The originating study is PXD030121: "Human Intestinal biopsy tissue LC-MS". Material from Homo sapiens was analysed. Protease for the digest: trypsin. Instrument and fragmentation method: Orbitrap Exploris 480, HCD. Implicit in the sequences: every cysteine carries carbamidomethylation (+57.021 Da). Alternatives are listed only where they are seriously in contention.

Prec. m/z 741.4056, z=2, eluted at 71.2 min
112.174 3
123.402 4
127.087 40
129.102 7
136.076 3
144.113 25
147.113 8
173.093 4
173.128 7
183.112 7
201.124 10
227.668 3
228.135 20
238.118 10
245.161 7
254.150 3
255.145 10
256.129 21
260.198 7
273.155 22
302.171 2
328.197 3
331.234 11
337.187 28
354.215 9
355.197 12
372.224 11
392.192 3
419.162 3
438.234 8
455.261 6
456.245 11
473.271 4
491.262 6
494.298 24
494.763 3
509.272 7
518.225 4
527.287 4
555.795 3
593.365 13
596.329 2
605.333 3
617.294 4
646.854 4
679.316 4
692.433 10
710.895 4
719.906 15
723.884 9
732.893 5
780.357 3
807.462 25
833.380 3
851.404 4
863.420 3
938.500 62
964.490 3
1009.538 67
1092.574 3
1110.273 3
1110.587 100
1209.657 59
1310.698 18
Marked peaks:
1110.587,y10
1009.538,y9
938.500,y8
1209.657,y11
144.113,a1
807.462,y7
494.298,y4
273.155,b2
256.129,b2-NH3
1310.698,y12
593.365,y5
355.197,b3-NH3
372.224,b3
331.234,y3
456.245,b4-NH3
692.433,y6
201.124,int. TV
255.145,b2-H2O
354.215,b3-H2O
147.113,y1
245.161,a2
173.128,int. TV-CO
129.102,y1-H2O
260.198,y2
183.112,int. TV-H2O
455.261,b4-H2O
732.893,precursor-NH3²⁺
527.287,b5-NH3
473.271,b4
173.093,int. TA
646.854,y12-H2O²⁺
1092.574,y10-H2O
136.076,immonium Y
605.333,y11²⁺
494.763,b9²⁺
419.162,int. TAMD
555.795,y10²⁺
596.329,y11-H2O²⁺
302.171,int. TVT
Proposed peptide: K[Carbamyl]TVTAMDVVYALK, 90%
Formula: C66H112N16O20S | Theoretical neutral mass: 1480.7960 Da | Precursor mass error: +0.5 ppm | Share of listed intensity explained: 76% | Protein match: Histone H4 (H4C1, P62805) | Position in protein: 80-92 | Organism: Homo sapiens | Observed mass: 1480.797 Da